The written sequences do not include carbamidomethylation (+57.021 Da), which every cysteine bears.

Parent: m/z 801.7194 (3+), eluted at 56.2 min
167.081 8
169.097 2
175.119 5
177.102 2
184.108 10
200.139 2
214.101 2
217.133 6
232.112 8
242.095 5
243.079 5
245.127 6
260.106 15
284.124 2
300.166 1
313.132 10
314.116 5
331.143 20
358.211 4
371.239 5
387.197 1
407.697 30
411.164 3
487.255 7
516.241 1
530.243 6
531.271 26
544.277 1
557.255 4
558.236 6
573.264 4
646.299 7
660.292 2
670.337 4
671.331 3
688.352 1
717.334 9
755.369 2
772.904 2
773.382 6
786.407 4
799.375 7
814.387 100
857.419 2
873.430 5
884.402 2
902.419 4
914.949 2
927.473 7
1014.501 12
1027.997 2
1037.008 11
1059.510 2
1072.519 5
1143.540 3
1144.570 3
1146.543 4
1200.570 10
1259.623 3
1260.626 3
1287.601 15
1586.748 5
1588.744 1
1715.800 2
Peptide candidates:
  QMAPFLEGK(gg)SGESLPADCPVR [99%]
Mods: a diglycine remnant of ubiquitin on K9 | Elemental formula: C102H163N29O34S2 | Error: +0.2 ppm | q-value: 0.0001 | Source protein: E3 ubiquitin-protein ligase RNF213 (Rnf213, E9Q555)
Peak assignments: AP internal 169.097; y1 175.119; PF-CO internal 217.133; a2 232.112; b2-H2O 242.095; b2-NH3 243.079; PF internal 245.127; b2 260.106; PAD internal 284.124; GK(gg) internal 300.166; b3-H2O 313.132; b3-NH3 314.116; b3 331.143; PFL internal 358.211; y3 371.239; GK(gg)S internal 387.197; y7 2+ 407.697; b4-NH3 411.164; PFLE internal 487.255; EGK(gg)S internal 516.241; y4 531.271; PFLEG internal 544.277; b5-H2O 557.255; b5-NH3 558.236; y5 646.299; b6-H2O 670.337; b6-NH3 671.331; b6 688.352; y6 717.334; b7-H2O 799.375; y7 814.387; y16 2+ 914.949; y8 927.473; y9 1014.501; y18-H2O 2+ 1027.997; y18 2+ 1037.008; y19 2+ 1072.519; y10 1143.540; y11 1200.570; y12 1287.601; y14 1586.748; y15 1715.800

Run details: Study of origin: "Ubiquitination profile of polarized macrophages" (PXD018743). Sample origin: Mus musculus. The study profiles protein ubiquitination in mouse macrophages polarized by different stimuli. Macrophages treated with PBS (control), LPS (pro-inflammatory) or IL-4 (alternative stimulation) were subjected to ubiquitin-remnant (K-ε-GG) peptide enrichment and label-free LC-MS/MS, one run per condition. Experimental condition: material: macrophages; treatment: vehicle (PBS); extract: K-ε-GG ubiquitin remnant peptide enrichment. Proteins were subjected to digestion with trypsin. Mass spectrometer: Q Exactive. Fragmentation method: HCD.